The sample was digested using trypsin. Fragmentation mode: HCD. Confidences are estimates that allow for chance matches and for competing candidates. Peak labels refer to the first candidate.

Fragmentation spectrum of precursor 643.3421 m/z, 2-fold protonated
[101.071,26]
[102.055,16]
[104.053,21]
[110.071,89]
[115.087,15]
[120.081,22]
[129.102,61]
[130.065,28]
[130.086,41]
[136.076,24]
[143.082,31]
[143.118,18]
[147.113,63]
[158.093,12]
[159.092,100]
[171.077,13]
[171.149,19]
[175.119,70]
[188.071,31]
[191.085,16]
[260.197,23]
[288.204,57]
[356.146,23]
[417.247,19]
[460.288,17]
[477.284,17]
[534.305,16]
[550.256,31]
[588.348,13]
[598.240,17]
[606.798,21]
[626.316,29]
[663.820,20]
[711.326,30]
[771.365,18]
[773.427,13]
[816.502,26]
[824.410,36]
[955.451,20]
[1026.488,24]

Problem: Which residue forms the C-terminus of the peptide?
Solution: It is lysine (K).

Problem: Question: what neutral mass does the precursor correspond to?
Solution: 1284.670 Da [(m/z − 1.00728) × 2].

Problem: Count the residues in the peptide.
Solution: Its length is 13 residues.

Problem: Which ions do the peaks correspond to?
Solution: 147.113 is y1 +K; 260.197 is y2 +L; 816.502 is y8; 477.284 is y9++ +H; 534.305 is y11++ +GG; 598.240 is b7; 711.326 is b8 +L; 824.410 is b9 +I; 955.451 is b10 +M; 1026.488 is b11 +A; 129.102 is y1-H2O; 130.086 is y1-NH3; 191.085 is a2; 104.053 is imm(M); 110.071 is imm(H)

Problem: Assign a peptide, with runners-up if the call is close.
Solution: SMGGHGALIMALK
Est. probability: 0.99

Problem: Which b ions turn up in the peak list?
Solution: b7, b8, b9, b10 and b11.

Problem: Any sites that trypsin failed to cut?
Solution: No.

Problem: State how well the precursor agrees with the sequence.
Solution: The error is +1.1 ppm relative to the theoretical m/z of 643.3414.